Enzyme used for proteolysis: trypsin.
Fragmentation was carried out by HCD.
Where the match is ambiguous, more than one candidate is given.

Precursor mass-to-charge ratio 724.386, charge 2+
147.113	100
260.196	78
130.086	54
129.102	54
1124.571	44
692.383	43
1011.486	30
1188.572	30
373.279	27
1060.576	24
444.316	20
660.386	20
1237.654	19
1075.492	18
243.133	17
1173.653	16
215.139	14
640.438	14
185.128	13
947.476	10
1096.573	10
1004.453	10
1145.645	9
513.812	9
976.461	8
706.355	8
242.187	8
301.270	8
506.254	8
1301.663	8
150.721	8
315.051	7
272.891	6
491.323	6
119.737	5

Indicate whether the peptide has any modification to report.
Yes: oxidation on M4 and oxidation on M6.

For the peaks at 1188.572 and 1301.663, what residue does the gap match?
The spacing of 113.091 matches leucine or isoleucine (L/I), whose residue mass is 113.084.

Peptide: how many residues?
Its length is 12 residues.

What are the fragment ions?
147.11 [y1 +K]; 260.20 [y2 +L]; 373.28 [y3 +L]; 444.32 [y4 +A]; 640.44 [y6 +PV]; 243.13 [b2 +LE]; 1004.45 [b8]; 1075.49 [b9 +A]; 1188.57 [b10 +L]; 1301.66 [b11 +L]; 129.10 [y1-H2O]; 130.09 [y1-NH3]; 242.19 [y2-H2O]; 1011.49 [b9-CH4SO]; 1124.57 [b10-CH4SO]; 1237.65 [b11-CH4SO]; 215.14 [a2]; 976.46 [a8]; 692.38 [parent-CH4SO^2+]; 185.13 [int AL]

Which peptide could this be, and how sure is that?
LEDM(+15.99)RM(+15.99)PVALLK
ID confidence: 0.99
Close rivals: nothing close

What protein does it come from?
Ribulose bisphosphate carboxylase large chain (rbcL, G9FID8, Phaeocystis antarctica), residues 139 to 150; number of other genes with the same peptide: 1.